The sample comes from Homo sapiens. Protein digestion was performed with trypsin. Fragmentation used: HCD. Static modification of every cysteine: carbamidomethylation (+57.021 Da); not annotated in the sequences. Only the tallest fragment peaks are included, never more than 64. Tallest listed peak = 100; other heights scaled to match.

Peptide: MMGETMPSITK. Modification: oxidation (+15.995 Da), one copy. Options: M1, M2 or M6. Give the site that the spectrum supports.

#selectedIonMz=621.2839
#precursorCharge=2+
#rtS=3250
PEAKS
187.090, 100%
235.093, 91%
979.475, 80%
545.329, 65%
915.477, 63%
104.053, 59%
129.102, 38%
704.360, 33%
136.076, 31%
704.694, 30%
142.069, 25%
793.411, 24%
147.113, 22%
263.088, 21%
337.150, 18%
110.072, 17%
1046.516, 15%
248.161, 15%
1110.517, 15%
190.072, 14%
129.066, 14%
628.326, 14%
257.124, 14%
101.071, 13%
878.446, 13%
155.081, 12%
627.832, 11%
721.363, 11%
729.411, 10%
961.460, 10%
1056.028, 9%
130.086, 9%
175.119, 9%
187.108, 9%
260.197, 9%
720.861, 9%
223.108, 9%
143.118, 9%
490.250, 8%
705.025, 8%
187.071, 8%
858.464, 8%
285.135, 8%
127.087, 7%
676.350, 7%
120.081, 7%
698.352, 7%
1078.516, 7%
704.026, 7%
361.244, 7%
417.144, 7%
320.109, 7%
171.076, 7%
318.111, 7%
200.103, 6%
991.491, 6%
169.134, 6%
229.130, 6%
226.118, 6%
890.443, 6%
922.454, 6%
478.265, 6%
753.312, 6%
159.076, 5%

The modification resides on M6; written in full, MMGETM(+15.99)PSITK. Checked against b2 at 263.088, y7 at 793.411 and y9 at 979.475: M6 fits, no fit for M2. The site that agrees with b2 at 263.088, y7 at 793.411 and y9 at 979.475 is M6 and not M1.

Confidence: 99%
Fragment ions:
104.053: immonium M
129.102: y1-H2O
130.086: y1-NH3
147.113: y1
235.093: a2
248.161: y2
263.088: b2
318.111: internal MGE
320.109: b3
361.244: y3
545.329: y5
729.411: y7-CH4SO
793.411: y7
915.477: y9-CH4SO
922.454: y8
961.460: y9-H2O
979.475: y9
1046.516: y10-CH4SO
1110.517: y10